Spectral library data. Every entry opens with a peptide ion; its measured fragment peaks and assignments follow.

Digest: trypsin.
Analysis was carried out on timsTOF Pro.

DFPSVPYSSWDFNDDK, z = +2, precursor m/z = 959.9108
266.148 | 13% int. PSV-18
284.157 | 5% int. PSV
360.154 | 4% b3
381.173 | 2%
411.167 | 5%
429.176 | 31% b4-18
441.206 | 3%
447.185 | 8% b4
500.248 | 7%
518.258 | 11% a5
528.244 | 49% b5-18
546.252 | 14% b5
638.278 | 7% y5
678.784 | 2%
687.283 | 7% y11^2
687.787 | 10% y11^2 13C
739.298 | 3%
753.303 | 6% y6
800.855 | 3%
801.846 | 2%
820.357 | 2%
836.386 | 2%
865.408 | 3%
939.378 | 3% y7
950.433 | 7%
951.405 | 5%
1026.405 | 4% y8
1113.443 | 9% y9
1373.563 | 72% y11
1472.629 | 14% y12
1560.680 | 3%
1656.713 | 100% y14
1734.845 | 9%
1786.804 | 3%
1803.778 | 7% y15
1917.780 | 7%
1918.872 | 17%
1919.961 | 11%
1921.993 | 3%
2879.535 | 3%
Probability correct: 99%

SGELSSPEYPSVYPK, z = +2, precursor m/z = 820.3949
274.102 | 11% b3
300.154 | 5% int. GEL
312.154 | 3%
407.228 | 12% y3
430.155 | 5%
446.221 | 4% a5
474.222 | 6% b5
492.157 | 7%
507.216 | 5%
516.228 | 4%
525.231 | 11%
540.269 | 11% y9^2
561.249 | 4% b6
632.328 | 4%
673.313 | 7% int. PEYPSV
681.323 | 5%
690.381 | 19% y6
710.324 | 4%
760.360 | 5%
811.892 | 12% precursor-17^2
818.402 | 12%
823.407 | 12%
827.434 | 10%
836.378 | 5%
837.386 | 8%
853.441 | 7% y7
923.417 | 4%
931.483 | 7%
982.486 | 6% y8
1068.540 | 13%
1079.535 | 57% y9
1151.609 | 6%
1166.572 | 21% y10
1253.604 | 29% y11
1366.691 | 4% y12
1367.692 | 17%
1454.717 | 14%
1604.768 | 6%
1622.782 | 29%
1640.796 | 100%
Probability correct: 99%

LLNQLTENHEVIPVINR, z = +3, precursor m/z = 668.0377
469.278 | 10% b4
493.186 | 6%
516.235 | 8%
533.251 | 5%
540.700 | 5%
577.271 | 8%
590.289 | 10%
595.833 | 14% y10^2
598.365 | 100% y5
613.271 | 5%
638.323 | 6%
646.331 | 7% b11^2
660.357 | 8% y11^2
680.309 | 6%
702.374 | 7% y12-17^2
710.309 | 6%
711.451 | 32% y6
724.318 | 8%
810.388 | 5%
810.514 | 36% y7
823.395 | 5%
824.393 | 5%
836.369 | 16%
863.367 | 6%
870.948 | 6%
871.949 | 11%
880.961 | 8%
894.457 | 7%
936.498 | 7% y16-17^2
939.561 | 31% y8
966.421 | 9%
1076.623 | 6% y9
1115.528 | 10%
1190.694 | 8%
1420.747 | 53% y12
1533.837 | 50% y13
1643.867 | 22% y14-18
1757.918 | 19% y15-18
1775.942 | 64% y15
1889.017 | 22% y16
Probability correct: 99%